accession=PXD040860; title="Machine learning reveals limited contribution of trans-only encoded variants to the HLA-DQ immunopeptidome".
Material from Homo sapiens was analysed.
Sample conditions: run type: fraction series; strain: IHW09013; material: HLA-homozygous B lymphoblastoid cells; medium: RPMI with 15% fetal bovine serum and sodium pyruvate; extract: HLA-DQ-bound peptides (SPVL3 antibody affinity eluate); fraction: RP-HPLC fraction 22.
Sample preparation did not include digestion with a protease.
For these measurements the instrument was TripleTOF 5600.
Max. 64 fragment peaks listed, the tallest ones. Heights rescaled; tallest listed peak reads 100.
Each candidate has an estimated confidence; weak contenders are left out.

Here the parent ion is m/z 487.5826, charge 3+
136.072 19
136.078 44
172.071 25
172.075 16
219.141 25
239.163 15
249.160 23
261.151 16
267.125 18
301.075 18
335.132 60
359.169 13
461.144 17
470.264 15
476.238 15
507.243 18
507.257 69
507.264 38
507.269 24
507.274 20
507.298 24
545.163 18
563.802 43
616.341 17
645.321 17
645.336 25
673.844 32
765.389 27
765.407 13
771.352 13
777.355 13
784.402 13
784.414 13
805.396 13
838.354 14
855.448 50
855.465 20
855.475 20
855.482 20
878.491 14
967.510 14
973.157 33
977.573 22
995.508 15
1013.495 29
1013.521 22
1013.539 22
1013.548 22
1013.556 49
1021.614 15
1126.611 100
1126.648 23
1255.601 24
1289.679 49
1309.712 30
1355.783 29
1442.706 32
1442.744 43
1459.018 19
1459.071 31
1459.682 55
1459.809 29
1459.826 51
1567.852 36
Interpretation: NGYISAAELRHVM
Reliability: 99%
Runners-up: n/a
Theoretical neutral mass: 1459.7242 Da; Error: +1.2 ppm; Intensity explained: 31%; Bond coverage: 6 of 12; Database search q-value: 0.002; From protein: Calmodulin-1 (CALM1, P0DP23); Organism: Homo sapiens
Explained peaks: 136.078 imm. Y, 172.071 b2+, 335.132 b3+, 470.264 int AELR, 507.264 y9++, 563.802 y10++, 645.336 y11++, 673.844 y12++, 784.414 y6+, 855.448 y7+, 995.508 y9-H2O+, 1013.521 y9+, 1126.611 y10+, 1289.679 y11+